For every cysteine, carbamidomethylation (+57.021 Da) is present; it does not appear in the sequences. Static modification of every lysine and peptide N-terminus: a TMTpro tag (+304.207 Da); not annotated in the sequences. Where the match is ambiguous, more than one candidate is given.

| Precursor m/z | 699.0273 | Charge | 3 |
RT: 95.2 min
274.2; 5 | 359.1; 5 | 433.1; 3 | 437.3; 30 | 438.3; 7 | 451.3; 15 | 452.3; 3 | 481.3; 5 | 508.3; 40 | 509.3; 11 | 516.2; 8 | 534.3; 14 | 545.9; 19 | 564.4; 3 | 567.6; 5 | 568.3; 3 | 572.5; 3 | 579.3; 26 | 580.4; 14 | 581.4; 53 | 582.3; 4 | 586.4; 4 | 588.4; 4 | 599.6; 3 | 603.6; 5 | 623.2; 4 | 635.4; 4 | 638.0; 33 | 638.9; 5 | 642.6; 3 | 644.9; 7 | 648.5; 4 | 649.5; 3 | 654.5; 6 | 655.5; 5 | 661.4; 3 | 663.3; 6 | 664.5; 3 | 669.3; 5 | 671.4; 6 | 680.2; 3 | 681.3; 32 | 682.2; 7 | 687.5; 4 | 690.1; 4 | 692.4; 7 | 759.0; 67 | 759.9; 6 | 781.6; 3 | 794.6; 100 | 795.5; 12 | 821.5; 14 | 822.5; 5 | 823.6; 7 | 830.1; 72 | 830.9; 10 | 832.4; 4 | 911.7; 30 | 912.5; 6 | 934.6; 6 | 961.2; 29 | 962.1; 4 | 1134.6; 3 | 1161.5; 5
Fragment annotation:
m/z 274.2: y2
m/z 437.3: y3
m/z 508.3: y4
m/z 579.3: y5
m/z 692.4: y6
m/z 821.5: y7
m/z 934.6: y8
m/z 1134.6: y10
m/z 669.3: b3
m/z 832.4: b4
m/z 545.9: b6(2+)
m/z 1161.5: b7
m/z 581.4: b7(2+)
m/z 638.0: b8(2+)
m/z 759.0: b10(2+)
m/z 794.6: b11(2+)
m/z 830.1: b12(2+)
m/z 911.7: b13(2+)
m/z 961.2: b14(2+)
m/z 438.3: y3+i
m/z 509.3: y4+i
m/z 822.5: y7+i
Ranking:
#1 NSYYEEALELAAYVR (confidence 99%)
Elemental formula: C89[13C]7H144N20[15N]2O30
Monoisotopic mass: 2094.0594 Da
Precursor mass error: +0.3 ppm
Explained intensity: 69%
Backbone bonds with an ion: 12 of 14
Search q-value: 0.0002
Protein: Conserved oligomeric Golgi complex subunit 8 (COG8, Q96MW5)
Precursor neutral mass: 2094.060 Da

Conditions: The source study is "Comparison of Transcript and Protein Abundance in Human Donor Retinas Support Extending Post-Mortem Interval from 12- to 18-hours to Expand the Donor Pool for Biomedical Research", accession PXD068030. Species of origin: Homo sapiens. Conditions of this sample: material: retina (macular punch inferior to fovea); mixed in multiplex: post-mortem interval 12 h and 18 h, 7 donors; fraction: high pH fraction 24% acetonitrile. Proteolysis: trypsin. Instrument and fragmentation method: Orbitrap Eclipse, CID. Low-resolution MS/MS; allow 0.5 m/z on fragment masses.